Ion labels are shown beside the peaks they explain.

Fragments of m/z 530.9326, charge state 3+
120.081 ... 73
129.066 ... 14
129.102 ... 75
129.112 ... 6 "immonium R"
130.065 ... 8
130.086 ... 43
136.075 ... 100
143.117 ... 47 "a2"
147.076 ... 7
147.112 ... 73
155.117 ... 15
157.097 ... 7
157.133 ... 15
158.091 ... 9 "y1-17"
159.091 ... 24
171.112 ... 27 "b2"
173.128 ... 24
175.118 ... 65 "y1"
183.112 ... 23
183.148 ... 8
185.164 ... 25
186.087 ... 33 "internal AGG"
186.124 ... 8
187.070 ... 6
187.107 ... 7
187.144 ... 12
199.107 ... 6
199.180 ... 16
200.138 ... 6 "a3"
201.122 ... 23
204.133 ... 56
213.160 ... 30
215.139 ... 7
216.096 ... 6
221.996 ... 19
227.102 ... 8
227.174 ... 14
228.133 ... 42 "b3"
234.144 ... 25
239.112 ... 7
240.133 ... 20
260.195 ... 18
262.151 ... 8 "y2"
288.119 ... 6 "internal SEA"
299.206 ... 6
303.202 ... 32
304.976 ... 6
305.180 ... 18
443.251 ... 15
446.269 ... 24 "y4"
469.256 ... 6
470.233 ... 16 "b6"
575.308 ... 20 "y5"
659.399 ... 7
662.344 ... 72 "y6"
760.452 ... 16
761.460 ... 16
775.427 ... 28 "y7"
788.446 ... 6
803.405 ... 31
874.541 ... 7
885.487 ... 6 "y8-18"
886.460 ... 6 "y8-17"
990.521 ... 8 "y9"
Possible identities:
  VAGGANMSQISEALSR (99%)
Matched intensity: 30% | Backbone bonds with an ion: 10 of 15 | From protein: Protein zyg-11 homolog A (Zyg11a, A2BFL2) | Residues: 256-271 | Taxon: Mus musculus | Measured neutral mass: 1589.776 Da | Stretches of unproven order: V1-A2, G4-N6, S8-Q9, A13-L14

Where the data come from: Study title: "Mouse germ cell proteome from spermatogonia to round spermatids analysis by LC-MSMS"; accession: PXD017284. The biological material was derived from Mus musculus. Experimental condition: material: male germ cells; fraction: fraction 3. Peptides were produced with trypsin as the protease. Which instrument and fragmentation? Q Exactive HF and HCD.